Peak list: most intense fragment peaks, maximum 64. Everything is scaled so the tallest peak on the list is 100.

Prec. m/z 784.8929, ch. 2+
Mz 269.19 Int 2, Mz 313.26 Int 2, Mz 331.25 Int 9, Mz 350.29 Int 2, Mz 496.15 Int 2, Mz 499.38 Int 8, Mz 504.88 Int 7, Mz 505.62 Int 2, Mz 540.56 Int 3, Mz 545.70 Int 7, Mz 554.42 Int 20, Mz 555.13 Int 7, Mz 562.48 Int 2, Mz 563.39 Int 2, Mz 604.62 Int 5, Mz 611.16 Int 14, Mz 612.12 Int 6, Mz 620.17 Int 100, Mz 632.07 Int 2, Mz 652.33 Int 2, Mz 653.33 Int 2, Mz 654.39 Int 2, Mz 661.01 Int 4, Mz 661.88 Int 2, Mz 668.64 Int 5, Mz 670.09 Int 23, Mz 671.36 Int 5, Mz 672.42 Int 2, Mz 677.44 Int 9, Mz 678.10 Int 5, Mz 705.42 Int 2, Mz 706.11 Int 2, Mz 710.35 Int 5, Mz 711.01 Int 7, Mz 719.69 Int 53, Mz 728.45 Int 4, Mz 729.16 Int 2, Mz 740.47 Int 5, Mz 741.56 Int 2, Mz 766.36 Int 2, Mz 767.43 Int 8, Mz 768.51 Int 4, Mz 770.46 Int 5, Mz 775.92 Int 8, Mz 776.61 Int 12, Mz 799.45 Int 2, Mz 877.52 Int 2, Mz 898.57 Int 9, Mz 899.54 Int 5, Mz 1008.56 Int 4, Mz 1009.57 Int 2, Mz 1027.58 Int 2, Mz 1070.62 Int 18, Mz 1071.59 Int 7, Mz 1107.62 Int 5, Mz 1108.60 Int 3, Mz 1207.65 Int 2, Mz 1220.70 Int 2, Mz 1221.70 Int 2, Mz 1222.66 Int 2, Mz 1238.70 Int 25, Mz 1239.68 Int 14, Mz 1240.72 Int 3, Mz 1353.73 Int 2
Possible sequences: {"SKDPNEKRDHMVL": "99%"}
Monoisotopic mass: 1567.7777 Da
Share of listed intensity explained: 67%
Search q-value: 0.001
Observed mass: 1567.771 Da
Residues the ladder does not order: S1-K2, P4-E6, R8-D9
Assigned peaks:
313.26 → b3-H2O
331.25 → b3
499.38 → y4
611.16 → y10-H2O²⁺
620.17 → y10²⁺
653.33 → b6-H2O
654.39 → b6-NH3
670.09 → b11²⁺
671.36 → b6
672.42 → b6 M+1
677.44 → y11²⁺
719.69 → b12²⁺
770.46 → y6
775.92 → precursor-H2O²⁺
799.45 → b7
898.57 → y7
899.54 → y7 M+1
1070.62 → b9
1071.59 → b9 M+1
1207.65 → b10
1220.70 → y10-H2O
1221.70 → y10-NH3
1222.66 → y10-NH3 M+1
1238.70 → y10
1239.68 → y10 M+1

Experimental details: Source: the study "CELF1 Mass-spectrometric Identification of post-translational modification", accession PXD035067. The sample is from Homo sapiens. Experimental condition: strain: MCF-10A; material: cells, GFP-CELF1 immunoprecipitate gel band; genotype: overexpression of GFP-tagged wild-type CELF1; extract: chymotrypsin digest. Digest: chymotrypsin. Note that the data were acquired on Orbitrap Fusion Lumos with CID fragmentation. Expect fragment mass errors of up to 0.5 m/z.